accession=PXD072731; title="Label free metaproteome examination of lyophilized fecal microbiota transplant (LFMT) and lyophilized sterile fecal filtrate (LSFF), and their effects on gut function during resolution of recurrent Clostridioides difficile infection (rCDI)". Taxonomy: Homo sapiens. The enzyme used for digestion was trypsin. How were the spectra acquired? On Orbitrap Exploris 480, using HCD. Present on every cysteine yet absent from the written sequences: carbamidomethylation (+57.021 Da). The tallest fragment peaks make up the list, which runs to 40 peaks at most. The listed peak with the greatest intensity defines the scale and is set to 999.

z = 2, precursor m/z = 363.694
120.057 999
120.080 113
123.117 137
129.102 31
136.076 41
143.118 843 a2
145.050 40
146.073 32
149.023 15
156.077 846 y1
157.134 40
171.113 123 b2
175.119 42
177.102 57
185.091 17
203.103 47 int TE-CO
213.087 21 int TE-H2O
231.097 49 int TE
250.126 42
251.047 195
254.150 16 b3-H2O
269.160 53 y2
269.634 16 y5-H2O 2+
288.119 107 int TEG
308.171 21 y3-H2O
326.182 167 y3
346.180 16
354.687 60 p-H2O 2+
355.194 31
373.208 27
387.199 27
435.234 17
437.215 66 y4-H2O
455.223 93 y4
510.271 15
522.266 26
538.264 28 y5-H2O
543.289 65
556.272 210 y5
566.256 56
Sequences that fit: {"GLTEGLH": "99%"}
Calculated monoisotopic mass: 725.3708 Da | Share of listed intensity explained: 57% | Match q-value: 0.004 | From protein: Superoxide dismutase [Cu-Zn] (SOD1, P00441) | Species: Homo sapiens | Specificity: one end was not made by the enzyme | Residues whose order the peaks leave open: G1-L2